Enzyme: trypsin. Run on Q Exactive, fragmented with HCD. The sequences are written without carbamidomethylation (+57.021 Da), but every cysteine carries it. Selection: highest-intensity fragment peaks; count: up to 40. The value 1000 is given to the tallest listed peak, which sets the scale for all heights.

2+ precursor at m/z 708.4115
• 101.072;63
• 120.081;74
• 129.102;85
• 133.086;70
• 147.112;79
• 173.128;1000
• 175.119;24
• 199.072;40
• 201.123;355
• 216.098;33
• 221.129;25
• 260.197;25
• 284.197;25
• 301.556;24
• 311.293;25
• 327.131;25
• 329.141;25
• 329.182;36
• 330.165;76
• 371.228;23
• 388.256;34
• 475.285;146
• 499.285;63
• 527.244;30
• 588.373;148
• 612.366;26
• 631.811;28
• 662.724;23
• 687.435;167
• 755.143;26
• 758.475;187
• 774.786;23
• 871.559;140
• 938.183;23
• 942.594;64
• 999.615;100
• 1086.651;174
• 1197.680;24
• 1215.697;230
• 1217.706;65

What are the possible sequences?
TVESGALAVLSQLK
Reliability: 99%

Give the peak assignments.
147.11 [y1+], 260.20 [y2+], 388.26 [y3+], 475.29 [y4+], 588.37 [y5+], 687.44 [y6+], 758.48 [y7+], 871.56 [y8+], 942.59 [y9+], 999.62 [y10+], 1086.65 [y11+], 1215.70 [y12+], 201.12 [b2+], 330.17 [b3+], 129.10 [y1-H2O+], 371.23 [y3-NH3+], 1197.68 [y12-H2O+], 527.24 [b6-H2O+], 173.13 [a2+], 216.10 [int. SQ], 284.20 [int. LAV], 329.18 [int. LSQ], 101.07 [imm(Q)]